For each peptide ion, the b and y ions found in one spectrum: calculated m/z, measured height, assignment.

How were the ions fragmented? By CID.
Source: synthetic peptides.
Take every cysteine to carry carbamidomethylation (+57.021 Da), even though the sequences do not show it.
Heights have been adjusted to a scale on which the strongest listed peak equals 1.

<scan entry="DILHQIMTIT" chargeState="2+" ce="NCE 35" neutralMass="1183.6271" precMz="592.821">
<mz>229.118 233.150 304.164 334.197 342.202 360.706 422.223 426.226 465.238 476.750 479.261 533.292 535.307 578.322 607.320 706.380 720.404 843.439 851.444 952.492 956.523 1065.576</mz>
<i>0.006 0.068 0.001 0.060 0.004 0.001 0.001 0.004 0.098 0.206 0.017 1.000 0.009 0.008 0.008 0.005 0.149 0.007 0.244 0.375 0.011 0.046</i>
<label>"b2" "y2" "b5^2" "y3" "b3" "b6^2" "y7^2" "b7^2" "y4" "b8^2" "b4" "b9^2" "y9^2" "y5" "b5" "y6" "b6" "y7" "b7" "b8" "y8" "b9"</label>
</scan>

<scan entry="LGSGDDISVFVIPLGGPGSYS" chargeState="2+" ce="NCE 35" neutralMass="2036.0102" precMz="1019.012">
<mz>315.166 413.167 430.193 510.219 545.220 567.241 624.262 658.304 737.346 745.336 834.399 844.405 947.483 991.473 1046.552 1090.542 1193.620 1203.626 1292.688 1300.678 1379.721 1413.762 1470.784 1492.805 1527.805 1607.832 1624.858 1681.880 1722.859</mz>
<i>0.001 0.002 0.018 0.034 0.059 0.016 0.025 0.120 0.009 0.030 0.895 0.243 0.434 0.112 0.064 0.402 0.396 1.000 0.054 0.014 0.158 0.108 0.058 0.031 0.089 0.016 0.002 0.001 0.003</i>
<label>"b4" "y4" "b5" "y5" "b6" "y6" "y7" "b7" "y8" "b8" "y9" "b9" "y10" "b10" "y11" "b11" "y12" "b12" "y13" "b13" "y14" "b14" "b15" "y15" "b16" "y16" "b17" "b18" "y17"</label>
</scan>

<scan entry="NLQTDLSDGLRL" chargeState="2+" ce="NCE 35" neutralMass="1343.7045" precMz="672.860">
<mz>228.134 288.203 356.193 387.229 401.287 444.743 457.241 458.309 495.267 559.296 572.267 573.336 607.312 615.838 660.367 685.352 772.384 773.452 887.411 888.479 944.432 989.526 1057.516 1117.585 1213.617 1230.669</mz>
<i>0.099 0.280 0.167 0.002 0.031 0.006 0.101 0.226 0.002 0.335 0.091 0.246 1.000 0.126 0.359 0.105 0.072 0.259 0.066 0.271 0.020 0.643 0.164 0.398 0.005 0.001</i>
<label>"b2" "y2" "b3" "y7^2" "y3" "y8^2" "b4" "y4" "y9^2" "y10^2" "b5" "y5" "b11^2" "y11^2" "y6" "b6" "b7" "y7" "b8" "y8" "b9" "y9" "b10" "y10" "b11" "y11"</label>
</scan>

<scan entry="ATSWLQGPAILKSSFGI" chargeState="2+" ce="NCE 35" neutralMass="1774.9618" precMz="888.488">
<mz>260.124 336.192 423.224 446.203 468.282 510.256 545.319 559.287 609.348 633.864 638.351 665.890 677.380 687.346 720.896 744.367 751.435 758.930 794.430 802.446 822.941 841.420 852.970 864.519 912.457 935.556 1025.542 1032.609 1089.630 1138.625 1217.689 1266.720 1330.773 1353.753 1440.785 1516.852 1587.853 1603.884 1644.874</mz>
<i>0.017 0.120 0.036 0.048 0.019 0.070 0.040 0.119 0.045 0.038 0.526 0.120 0.037 0.202 0.064 0.172 0.758 0.250 0.268 0.371 0.236 0.056 0.112 0.174 0.058 0.028 0.369 0.559 1.000 0.266 0.311 0.112 0.163 0.120 0.227 0.061 0.017 0.064 0.001</i>
<label>"b3" "y3" "y4" "b4" "y9^2" "y5" "y11^2" "b5" "y12^2" "b12^2" "y6" "y13^2" "b13^2" "b6" "b14^2" "b7" "y7" "y14^2" "b15^2" "y15^2" "b16^2" "b8" "y16^2" "y8" "b9" "y9" "b10" "y10" "y11" "b11" "y12" "b12" "y13" "b13" "b14" "y14" "b15" "y15" "b16"</label>
</scan>

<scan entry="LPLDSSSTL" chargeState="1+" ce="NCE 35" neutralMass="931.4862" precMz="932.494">
<mz>320.182 324.228 407.214 439.255 494.246 526.287 609.273 613.319 700.351 722.357 801.399 819.409</mz>
<i>0.026 0.094 0.045 0.814 0.050 0.503 0.245 0.377 0.339 0.108 0.795 1.000</i>
<label>"y3" "b3" "y4" "b4" "y5" "b5" "y6" "b6" "b7" "y7" "b8" "y8"</label>
</scan>

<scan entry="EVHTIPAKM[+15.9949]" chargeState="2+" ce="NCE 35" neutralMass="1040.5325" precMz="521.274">
<mz>166.053 229.118 294.148 339.184 365.185 366.177 374.703 407.218 438.751 456.752 462.238 467.225 575.322 580.309 676.370 677.362 748.399 813.429 876.494</mz>
<i>0.113 0.008 0.053 0.001 0.020 0.194 0.004 0.759 0.033 0.151 1.000 0.110 0.181 0.268 0.288 0.091 0.042 0.033 0.115</i>
<label>"y1" "b2" "y2" "b6^2" "y3" "b3" "b7^2" "y7^2" "b8^2" "y8^2" "y4" "b4" "y5" "b5" "y6" "b6" "b7" "y7" "b8"</label>
</scan>

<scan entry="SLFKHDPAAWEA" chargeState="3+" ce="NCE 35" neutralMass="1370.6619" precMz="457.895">
<mz>201.123 219.098 307.176 348.192 364.690 405.177 413.216 448.698 448.735 476.214 476.287 484.253 512.746 577.293 586.280 613.346 641.814 642.822 728.373 825.425</mz>
<i>0.036 0.008 0.001 0.002 0.008 0.009 0.081 0.085 0.085 0.004 0.004 0.019 0.001 0.178 0.013 0.037 1.000 0.598 0.004 0.002</i>
<label>"b2" "y2" "b5^2" "b3" "b6^2" "y3" "b7^2" "y8^2" "b8^2" "y4" "b4" "b9^2" "y9^2" "b10^2" "y10^2" "b5" "b11^2" "y11^2" "b6" "b7"</label>
</scan>

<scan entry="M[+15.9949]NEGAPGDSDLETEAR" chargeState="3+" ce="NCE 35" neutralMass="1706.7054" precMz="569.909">
<mz>175.119 238.627 246.156 262.086 303.148 359.690 375.199 391.128 417.204 448.150 460.720 476.246 518.233 519.187 546.744 595.270 605.289 616.240 630.789 659.299 673.261 718.373 723.821 788.288 833.400 875.320 920.432 990.347 1092.480 1103.431 1189.533 1232.474</mz>
<i>0.034 0.001 0.083 0.073 0.011 0.065 0.074 0.107 0.010 0.064 0.033 0.274 0.022 1.000 0.019 0.209 0.359 0.025 0.006 0.035 0.022 0.114 0.031 0.115 0.030 0.043 0.014 0.520 0.003 0.041 0.002 0.003</i>
<label>"y1" "y4^2" "y2" "b2" "y5^2" "y6^2" "y3" "b3" "y7^2" "b4" "y8^2" "y4" "y9^2" "b5" "y10^2" "y11^2" "y5" "b6" "y12^2" "y13^2" "b7" "y6" "y14^2" "b8" "y7" "b9" "y8" "b10" "y10" "b11" "y11" "b12"</label>
</scan>

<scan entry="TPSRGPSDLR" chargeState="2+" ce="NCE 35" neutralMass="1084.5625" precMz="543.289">
<mz>175.119 199.108 250.135 286.140 288.203 294.161 342.177 400.722 403.230 442.241 444.238 456.233 490.262 492.765 499.262 587.315 596.315 644.336 683.347 798.374 800.437 887.469 911.458</mz>
<i>0.037 0.003 0.001 0.003 0.824 0.011 0.003 0.018 0.005 0.031 0.031 0.017 0.026 0.020 0.068 0.007 0.006 0.033 0.007 1.000 0.013 0.001 0.027</i>
<label>"y1" "b2" "b5^2" "b3" "y2" "y5^2" "b7^2" "y7^2" "y3" "b4" "y8^2" "b9^2" "y4" "y9^2" "b5" "y5" "b6" "y6" "b7" "b8" "y7" "y8" "b9"</label>
</scan>

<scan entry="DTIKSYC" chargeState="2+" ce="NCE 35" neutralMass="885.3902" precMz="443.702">
<mz>179.048 217.082 273.150 279.123 330.166 335.665 342.112 386.189 429.144 458.261 545.293 557.239 670.323 708.356 771.371</mz>
<i>0.249 0.384 0.001 0.001 0.113 0.053 0.049 0.031 0.079 0.021 0.031 0.730 1.000 0.252 0.001</i>
<label>"y1" "b2" "b5^2" "y4^2" "b3" "y5^2" "y2" "y6^2" "y3" "b4" "b5" "y4" "y5" "b6" "y6"</label>
</scan>